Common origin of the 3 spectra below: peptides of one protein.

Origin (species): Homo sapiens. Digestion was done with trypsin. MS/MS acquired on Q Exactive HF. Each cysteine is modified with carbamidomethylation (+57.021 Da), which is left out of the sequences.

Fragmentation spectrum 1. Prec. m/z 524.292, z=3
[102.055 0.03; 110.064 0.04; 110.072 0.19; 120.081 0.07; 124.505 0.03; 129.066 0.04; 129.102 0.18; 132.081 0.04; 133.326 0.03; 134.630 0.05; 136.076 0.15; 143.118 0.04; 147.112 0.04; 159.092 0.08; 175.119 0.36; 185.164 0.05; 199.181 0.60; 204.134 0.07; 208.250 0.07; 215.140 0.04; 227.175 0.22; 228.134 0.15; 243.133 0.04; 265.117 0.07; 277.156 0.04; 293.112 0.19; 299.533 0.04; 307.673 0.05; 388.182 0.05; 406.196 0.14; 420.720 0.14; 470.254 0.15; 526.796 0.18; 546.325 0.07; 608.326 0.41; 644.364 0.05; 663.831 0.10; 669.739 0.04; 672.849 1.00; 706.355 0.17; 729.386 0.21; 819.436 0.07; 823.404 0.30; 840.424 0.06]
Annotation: 175.119 y1 +R; 307.673 y5(2+); 840.424 y7 +PE; 420.720 y7(2+); 470.254 y8(2+) +V; 526.796 y9(2+) +L; 608.326 y10(2+) +Y; 672.849 y11(2+) +E; 729.386 y12(2+) +I; 227.175 b2 +II; 823.404 y7-NH3; 199.181 a2; 215.140 int IE-CO; 243.133 int IE; 265.117 int EY-CO; 277.156 int YL; 293.112 int EY; 406.196 int IEY; 102.055 E immonium; 136.076 Y immonium
Peptide call: IIEYLVPERGPER
Estimated confidence: near certain, 99%
Other candidates: none in contention

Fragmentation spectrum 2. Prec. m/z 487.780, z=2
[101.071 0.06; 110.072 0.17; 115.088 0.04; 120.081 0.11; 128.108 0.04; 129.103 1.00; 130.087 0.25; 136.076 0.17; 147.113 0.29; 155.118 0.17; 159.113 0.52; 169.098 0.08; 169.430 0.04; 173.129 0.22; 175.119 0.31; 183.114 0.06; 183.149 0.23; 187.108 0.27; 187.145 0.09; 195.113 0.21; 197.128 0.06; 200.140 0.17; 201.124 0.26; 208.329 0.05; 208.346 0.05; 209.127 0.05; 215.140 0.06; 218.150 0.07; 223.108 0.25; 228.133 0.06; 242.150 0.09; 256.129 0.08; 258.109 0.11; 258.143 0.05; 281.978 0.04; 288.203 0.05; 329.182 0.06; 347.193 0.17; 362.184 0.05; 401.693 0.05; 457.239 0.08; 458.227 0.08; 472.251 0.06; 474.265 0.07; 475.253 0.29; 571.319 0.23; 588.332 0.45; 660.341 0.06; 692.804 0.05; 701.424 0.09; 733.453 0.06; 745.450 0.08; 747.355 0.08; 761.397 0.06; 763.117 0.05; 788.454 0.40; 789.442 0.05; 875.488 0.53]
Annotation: 147.113 y1 +K; 218.150 y2 +A; 347.193 y3 +E; 475.253 y4 +Q; 588.332 y5 +L; 701.424 y6 +L; 788.454 y7 +S; 875.488 y8 +S; 187.108 b2 +VS; 129.103 y1-H2O; 130.087 y1-NH3; 200.140 y2-H2O; 201.124 y2-NH3; 329.182 y3-H2O; 457.239 y4-H2O; 458.227 y4-NH3; 169.098 b2-H2O; 256.129 b3-H2O; 159.113 a2; 242.150 int LQ; 258.109 int QE; 101.071 Q immonium
Peptide call: VSSLLQEAK
Estimated confidence: near certain, 99%
Other candidates: none in contention

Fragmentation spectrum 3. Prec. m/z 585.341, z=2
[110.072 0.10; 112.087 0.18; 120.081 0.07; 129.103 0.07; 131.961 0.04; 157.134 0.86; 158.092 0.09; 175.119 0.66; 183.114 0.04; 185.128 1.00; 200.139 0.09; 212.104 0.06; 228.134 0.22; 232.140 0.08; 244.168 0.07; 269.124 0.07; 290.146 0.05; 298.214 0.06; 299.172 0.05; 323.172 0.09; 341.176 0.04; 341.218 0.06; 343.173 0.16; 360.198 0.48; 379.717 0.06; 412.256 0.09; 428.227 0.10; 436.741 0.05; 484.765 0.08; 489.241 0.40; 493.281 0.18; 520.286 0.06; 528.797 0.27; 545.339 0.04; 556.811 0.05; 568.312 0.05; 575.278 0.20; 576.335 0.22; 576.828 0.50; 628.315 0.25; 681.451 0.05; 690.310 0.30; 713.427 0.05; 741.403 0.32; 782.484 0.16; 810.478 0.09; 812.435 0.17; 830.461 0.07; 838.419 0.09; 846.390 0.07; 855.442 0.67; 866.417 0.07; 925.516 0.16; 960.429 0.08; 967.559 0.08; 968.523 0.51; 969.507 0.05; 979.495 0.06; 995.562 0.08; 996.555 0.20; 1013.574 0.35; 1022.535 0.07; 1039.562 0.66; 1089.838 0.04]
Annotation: 175.119 y1 +R; 232.140 y2 +G; 360.198 y3 +Q; 489.241 y4 +E; 323.172 y5(2+) +R; 379.717 y6(2+) +L; 436.741 y7(2+) +N; 493.281 y8(2+) +L; 528.797 y9(2+) +A; 185.128 b2 +IA; 298.214 b3 +L; 412.256 b4 +N; 681.451 b6 +LR; 341.218 b6(2+); 810.478 b7 +E; 995.562 b9 +QG; 158.092 y1-NH3; 343.173 y3-NH3; 628.315 y5-NH3; 741.403 y6-NH3; 855.442 y7-NH3; 428.227 y7-NH3(2+); 967.559 y8-H2O; 968.523 y8-NH3; 484.765 y8-NH3(2+); 1039.562 y9-NH3; 520.286 y9-NH3(2+); 157.134 a2; 782.484 a7; 576.335 precursor-H2O(2+); 576.828 precursor-NH3(2+); 200.139 int LN-CO; 228.134 int LN; 299.172 int ALN; 112.087 R-NH3 immonium
Peptide call: IALNLREQGR
Estimated confidence: near certain, 99%
Other candidates: none in contention

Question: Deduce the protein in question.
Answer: Formimidoyltransferase-cyclodeaminase (FTCD, O95954).

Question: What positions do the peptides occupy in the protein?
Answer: IALNLREQGR (199-208), IIEYLVPERGPER (321-333), VSSLLQEAK (518-526).

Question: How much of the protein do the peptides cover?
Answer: Coverage: 32 of 541 residues, 6%.